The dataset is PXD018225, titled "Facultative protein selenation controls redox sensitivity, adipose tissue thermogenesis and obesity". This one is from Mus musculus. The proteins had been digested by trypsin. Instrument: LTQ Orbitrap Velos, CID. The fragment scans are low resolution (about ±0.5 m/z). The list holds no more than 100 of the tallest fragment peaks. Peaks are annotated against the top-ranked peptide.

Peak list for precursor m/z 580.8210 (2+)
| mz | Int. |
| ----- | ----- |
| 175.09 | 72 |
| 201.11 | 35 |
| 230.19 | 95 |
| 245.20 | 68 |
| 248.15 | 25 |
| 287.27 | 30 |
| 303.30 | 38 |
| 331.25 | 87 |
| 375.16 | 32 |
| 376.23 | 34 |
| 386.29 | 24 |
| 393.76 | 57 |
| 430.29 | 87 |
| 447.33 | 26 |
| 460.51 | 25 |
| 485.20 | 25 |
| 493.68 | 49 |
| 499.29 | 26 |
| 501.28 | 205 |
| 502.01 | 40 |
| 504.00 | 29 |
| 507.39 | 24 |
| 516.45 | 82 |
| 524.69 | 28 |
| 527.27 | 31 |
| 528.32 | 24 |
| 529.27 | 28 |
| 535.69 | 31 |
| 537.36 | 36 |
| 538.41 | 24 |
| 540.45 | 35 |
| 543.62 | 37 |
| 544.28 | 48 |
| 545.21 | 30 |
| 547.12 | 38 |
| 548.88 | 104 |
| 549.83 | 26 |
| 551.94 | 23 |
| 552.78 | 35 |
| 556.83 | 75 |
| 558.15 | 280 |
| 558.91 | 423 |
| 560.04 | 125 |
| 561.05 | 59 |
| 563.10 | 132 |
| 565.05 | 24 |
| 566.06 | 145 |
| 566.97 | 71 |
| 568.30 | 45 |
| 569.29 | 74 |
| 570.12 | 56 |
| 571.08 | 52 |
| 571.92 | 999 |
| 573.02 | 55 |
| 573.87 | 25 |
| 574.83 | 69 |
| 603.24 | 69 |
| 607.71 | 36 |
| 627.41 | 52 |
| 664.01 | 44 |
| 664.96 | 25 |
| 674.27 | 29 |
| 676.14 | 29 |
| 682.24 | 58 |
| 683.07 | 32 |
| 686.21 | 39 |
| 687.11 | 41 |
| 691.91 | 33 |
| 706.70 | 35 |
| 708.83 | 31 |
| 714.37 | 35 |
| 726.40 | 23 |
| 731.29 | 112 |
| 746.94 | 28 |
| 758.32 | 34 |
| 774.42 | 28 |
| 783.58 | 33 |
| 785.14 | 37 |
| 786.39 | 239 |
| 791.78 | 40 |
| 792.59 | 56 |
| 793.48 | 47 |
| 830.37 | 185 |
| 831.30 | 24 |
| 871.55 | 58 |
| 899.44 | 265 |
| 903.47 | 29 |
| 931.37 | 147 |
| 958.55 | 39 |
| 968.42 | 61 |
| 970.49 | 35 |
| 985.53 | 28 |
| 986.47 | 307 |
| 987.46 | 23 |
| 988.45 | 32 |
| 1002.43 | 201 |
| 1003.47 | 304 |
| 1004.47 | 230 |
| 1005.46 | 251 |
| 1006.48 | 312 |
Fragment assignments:
  175.09 y1
  331.25 b1
  375.16 y3
  430.29 b2
  571.92 parent-H2O++
  603.24 y4
  731.29 y5
  786.39 b4
  830.37 y6
  831.30 y6 13C
  899.44 b5
  968.42 b6-H2O
  986.47 b6
  987.46 b6 13C
Peptide: (+229.16)-TVQC(+125.05)LSR (prob. 98%)
Elemental formula: C46[13C]4H86N13[15N]O15S
Error: +4.5 ppm
Protein's organism: Mus musculus
Observed mass: 1159.627 Da